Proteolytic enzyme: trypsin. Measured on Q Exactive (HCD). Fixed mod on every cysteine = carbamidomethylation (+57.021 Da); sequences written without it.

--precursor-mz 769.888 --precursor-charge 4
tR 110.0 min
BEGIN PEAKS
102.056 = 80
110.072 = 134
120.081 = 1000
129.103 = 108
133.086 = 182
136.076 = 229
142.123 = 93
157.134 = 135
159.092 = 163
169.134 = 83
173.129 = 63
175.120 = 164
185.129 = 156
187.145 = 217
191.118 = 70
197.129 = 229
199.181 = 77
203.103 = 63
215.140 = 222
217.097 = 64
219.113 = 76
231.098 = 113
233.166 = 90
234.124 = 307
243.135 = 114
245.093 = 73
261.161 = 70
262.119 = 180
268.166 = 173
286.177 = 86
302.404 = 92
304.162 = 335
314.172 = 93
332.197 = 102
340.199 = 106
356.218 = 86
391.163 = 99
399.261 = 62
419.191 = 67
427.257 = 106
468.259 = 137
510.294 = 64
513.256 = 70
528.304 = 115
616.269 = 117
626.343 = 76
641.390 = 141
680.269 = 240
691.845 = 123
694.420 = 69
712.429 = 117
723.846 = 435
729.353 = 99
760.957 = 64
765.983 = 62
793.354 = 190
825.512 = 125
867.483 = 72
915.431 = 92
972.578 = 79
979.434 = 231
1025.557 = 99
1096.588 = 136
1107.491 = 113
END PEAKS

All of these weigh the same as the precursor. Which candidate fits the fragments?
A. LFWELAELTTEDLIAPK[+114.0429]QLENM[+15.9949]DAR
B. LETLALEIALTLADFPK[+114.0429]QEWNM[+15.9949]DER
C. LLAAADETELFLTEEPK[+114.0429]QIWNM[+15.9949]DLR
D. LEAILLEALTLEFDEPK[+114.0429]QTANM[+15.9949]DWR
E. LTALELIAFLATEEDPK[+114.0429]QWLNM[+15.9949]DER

Pick E, LTALELIAFLATEEDPK[+114.0429]QWLNM[+15.9949]DER. b and y ions matched: 2 for A, 7 for B, 1 for C, 4 for D and 15 for E.

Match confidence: 98%
Explained peaks: imm E = 102.056, imm F = 120.081, internal AL-28 = 157.134, imm W = 159.092, y1 = 175.120, internal AL = 185.129, a2 = 187.145, internal AF-28 = 191.118, b2-18 = 197.129, internal TE-28 = 203.103, b2 = 215.140, internal AF = 219.113, internal TE = 231.098, internal FL-28 = 233.166, internal LE = 243.135, internal FL = 261.161, b3-18 = 268.166, b3 = 286.177, y2 = 304.162, internal ALE = 314.172, internal IAF = 332.197, internal PK[+114.0429] = 340.199, internal LEL = 356.218, b4 = 399.261, y3 = 419.191, internal ALEL = 427.257, internal PK[+114.0429]Q = 468.259, b5-18 = 510.294, b5 = 528.304, y5-64 = 616.269, b6 = 641.390, y5 = 680.269, y10-64(2+) = 691.845, y10(2+) = 723.846, y6-64 = 729.353, y6 = 793.354, b8 = 825.512, y7-64 = 915.431, b9 = 972.578, y7 = 979.434, y8 = 1107.491